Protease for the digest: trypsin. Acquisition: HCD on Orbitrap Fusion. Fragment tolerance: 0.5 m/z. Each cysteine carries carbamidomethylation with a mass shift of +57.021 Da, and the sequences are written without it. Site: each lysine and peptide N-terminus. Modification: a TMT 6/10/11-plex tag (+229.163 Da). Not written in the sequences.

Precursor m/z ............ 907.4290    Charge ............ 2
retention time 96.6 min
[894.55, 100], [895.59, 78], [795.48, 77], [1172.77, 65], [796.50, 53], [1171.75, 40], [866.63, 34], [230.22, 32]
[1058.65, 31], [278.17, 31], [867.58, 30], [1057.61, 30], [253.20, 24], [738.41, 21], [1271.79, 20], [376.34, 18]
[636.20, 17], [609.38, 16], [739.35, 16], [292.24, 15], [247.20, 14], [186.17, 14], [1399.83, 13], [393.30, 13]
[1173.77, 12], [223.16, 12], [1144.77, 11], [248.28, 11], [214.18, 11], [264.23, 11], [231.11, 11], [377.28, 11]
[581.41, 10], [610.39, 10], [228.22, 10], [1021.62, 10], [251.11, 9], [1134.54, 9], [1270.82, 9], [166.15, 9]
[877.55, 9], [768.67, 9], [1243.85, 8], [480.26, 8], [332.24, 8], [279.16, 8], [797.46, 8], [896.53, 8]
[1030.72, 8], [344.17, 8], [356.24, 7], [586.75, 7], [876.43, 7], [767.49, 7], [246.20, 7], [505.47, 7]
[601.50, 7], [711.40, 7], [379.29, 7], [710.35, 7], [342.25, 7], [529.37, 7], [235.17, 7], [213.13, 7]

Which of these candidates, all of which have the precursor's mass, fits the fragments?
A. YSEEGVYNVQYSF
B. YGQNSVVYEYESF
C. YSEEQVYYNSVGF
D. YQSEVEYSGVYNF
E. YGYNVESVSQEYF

A, peptide YSEEGVYNVQYSF. How many b and y ions does each candidate match? 11 for A, 3 for B, 7 for C, 2 for D and 3 for E.

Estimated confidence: 99%
Peak assignments: 166.15 (y1), 235.17 (y2-18), 253.20 (y2), 393.30 (b1), 480.26 (b2), 581.41 (a3), 609.38 (b3), 710.35 (a4), 738.41 (b4), 767.49 (a5), 795.48 (b5), 876.43 (b6-18), 894.55 (b6), 1057.61 (b7), 1171.75 (b8), 1270.82 (b9)